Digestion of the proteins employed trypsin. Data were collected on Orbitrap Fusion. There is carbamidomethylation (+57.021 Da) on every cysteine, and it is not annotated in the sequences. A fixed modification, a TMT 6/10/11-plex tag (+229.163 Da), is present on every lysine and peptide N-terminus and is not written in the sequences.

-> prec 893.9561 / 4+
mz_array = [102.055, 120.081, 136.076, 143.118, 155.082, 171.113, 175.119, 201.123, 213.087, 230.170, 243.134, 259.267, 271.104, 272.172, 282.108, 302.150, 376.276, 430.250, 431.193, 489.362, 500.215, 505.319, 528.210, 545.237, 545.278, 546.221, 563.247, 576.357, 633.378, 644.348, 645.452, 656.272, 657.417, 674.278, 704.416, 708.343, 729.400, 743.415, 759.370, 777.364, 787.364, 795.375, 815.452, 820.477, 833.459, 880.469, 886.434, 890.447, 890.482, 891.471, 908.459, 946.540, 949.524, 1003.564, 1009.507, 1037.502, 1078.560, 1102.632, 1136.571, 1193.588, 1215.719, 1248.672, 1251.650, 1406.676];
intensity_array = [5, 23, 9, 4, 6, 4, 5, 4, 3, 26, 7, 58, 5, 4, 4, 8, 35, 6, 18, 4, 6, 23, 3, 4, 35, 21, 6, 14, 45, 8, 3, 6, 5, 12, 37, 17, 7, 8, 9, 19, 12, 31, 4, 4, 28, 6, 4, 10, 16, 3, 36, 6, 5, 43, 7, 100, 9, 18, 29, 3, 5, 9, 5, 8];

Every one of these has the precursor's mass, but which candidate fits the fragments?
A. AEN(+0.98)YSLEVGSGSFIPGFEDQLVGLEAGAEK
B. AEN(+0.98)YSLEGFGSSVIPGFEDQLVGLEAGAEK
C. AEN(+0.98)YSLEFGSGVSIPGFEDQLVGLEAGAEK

Result: A, AEN(+0.98)YSLEVGSGSFIPGFEDQLVGLEAGAEK. Matched fragment ions of the b and y series: 18 for A, 16 for B and 16 for C.

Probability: 99%
Fragment ions: 1037.502 = b7, 633.378 = y4, 1003.564 = y8, 704.416 = y5, 908.459 = b6, 545.278 = b3, 376.276 = y1, 795.375 = b5, 1136.571 = b8, 833.459 = y6, 230.170 = tag ion, 120.081 = imm(F), 505.319 = y2, 546.221 = PGFED internal, 777.364 = b5-H2O, 431.193 = PGFE internal, 1102.632 = y9, 708.343 = b4, 576.357 = y3, 674.278 = PGFEDQ internal, 890.447 = b6-H2O, 136.076 = imm(Y), 1406.676 = b12-H2O, 302.150 = PGF internal, 1009.507 = a7, 243.134 = LE internal, 946.540 = y7, 880.469 = a6, 430.250 = b2, 155.082 = PG internal, 1215.719 = y10, 102.055 = imm(E), 143.118 = GL-CO internal, 815.452 = y6-H2O, 171.113 = GL internal, 201.123 = SL internal, 1193.588 = b9